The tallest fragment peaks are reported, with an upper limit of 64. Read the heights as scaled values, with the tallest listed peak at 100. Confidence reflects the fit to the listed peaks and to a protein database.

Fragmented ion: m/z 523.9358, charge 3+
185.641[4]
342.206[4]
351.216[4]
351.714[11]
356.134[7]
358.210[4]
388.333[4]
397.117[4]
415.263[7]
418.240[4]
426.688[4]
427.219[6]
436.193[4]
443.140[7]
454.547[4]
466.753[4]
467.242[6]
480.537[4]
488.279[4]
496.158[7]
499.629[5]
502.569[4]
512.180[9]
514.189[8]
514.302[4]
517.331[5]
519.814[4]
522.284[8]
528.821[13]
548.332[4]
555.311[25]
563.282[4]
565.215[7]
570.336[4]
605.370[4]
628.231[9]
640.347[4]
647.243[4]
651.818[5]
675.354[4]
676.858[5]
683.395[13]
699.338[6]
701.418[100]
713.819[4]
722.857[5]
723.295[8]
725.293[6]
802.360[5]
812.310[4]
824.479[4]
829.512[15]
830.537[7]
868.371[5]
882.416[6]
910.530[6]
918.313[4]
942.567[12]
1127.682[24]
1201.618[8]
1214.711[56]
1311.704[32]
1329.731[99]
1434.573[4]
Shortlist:
- [-18.0106]-EEDSANLKPSELKK (fair)
Peak labels: y4 at 517.33 | y6 at 701.42 | y6²⁺ at 351.22 | y7 at 829.51 | y7²⁺ at 415.26 | y9²⁺ at 528.82 | y10 at 1127.68 | y11 at 1214.71 | y12 at 1329.73 | b4 at 443.14 | b6 at 628.23 | y6-H2O at 683.40 | y6-H2O²⁺ at 342.21 | y9-H2O²⁺ at 519.81 | y12-H2O at 1311.70 | b5-H2O at 496.16 | b7-H2O at 723.30 | b8-NH3²⁺ at 426.69 | internal PSEL at 427.22 | internal PSELK at 555.31

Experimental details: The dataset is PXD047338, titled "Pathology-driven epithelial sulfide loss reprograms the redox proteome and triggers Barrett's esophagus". The specimen is from Homo sapiens. Biopsies lysed in HEN buffer with NBF-Cl; persulfidated proteins enriched (dimedone-based switch) or total proteome after methanol/chloroform precipitation; trypsin digestion, HLB desalting; nanoLC C18 gradient, timsTOF Pro 2 PASEF DDA; PEAKS Online. Experimental condition: material: esophageal biopsy. Proteolytic enzyme: trypsin. Note that the instrument was timsTOF Pro 2.